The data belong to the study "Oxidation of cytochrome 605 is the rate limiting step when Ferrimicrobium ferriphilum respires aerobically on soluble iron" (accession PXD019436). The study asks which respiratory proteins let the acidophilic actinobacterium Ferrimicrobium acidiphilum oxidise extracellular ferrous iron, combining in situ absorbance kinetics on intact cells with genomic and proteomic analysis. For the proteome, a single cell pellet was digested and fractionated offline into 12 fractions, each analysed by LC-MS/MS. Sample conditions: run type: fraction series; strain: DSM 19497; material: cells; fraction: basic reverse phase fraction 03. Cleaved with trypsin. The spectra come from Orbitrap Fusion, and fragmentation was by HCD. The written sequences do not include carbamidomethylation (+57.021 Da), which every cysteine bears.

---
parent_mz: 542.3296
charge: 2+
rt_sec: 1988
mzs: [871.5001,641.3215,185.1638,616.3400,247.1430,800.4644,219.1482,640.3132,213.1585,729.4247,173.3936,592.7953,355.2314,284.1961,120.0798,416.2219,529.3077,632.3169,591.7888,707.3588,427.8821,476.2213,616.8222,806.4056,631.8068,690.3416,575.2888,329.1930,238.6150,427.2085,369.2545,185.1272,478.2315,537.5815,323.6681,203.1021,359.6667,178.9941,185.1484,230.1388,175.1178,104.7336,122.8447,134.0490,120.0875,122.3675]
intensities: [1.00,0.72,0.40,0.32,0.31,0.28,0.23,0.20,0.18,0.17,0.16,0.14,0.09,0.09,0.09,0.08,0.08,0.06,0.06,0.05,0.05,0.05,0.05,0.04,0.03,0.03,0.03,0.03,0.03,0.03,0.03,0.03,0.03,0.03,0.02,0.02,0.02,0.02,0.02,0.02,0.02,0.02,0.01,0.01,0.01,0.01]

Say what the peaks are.
y1 175.1178; y3 329.1930; y4 416.2219; y5 529.3077; y6 616.3400; y7 729.4247; y8 800.4644; y9 871.5001; b2 213.1585; b3 284.1961; b4 355.2314; a2 185.1638; internal-IA 185.1272

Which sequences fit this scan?
VIAALSLSGPR (confidence 99%)

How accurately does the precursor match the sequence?
The calculated m/z equals 542.3297; accordingly, the error equals -0.1 ppm.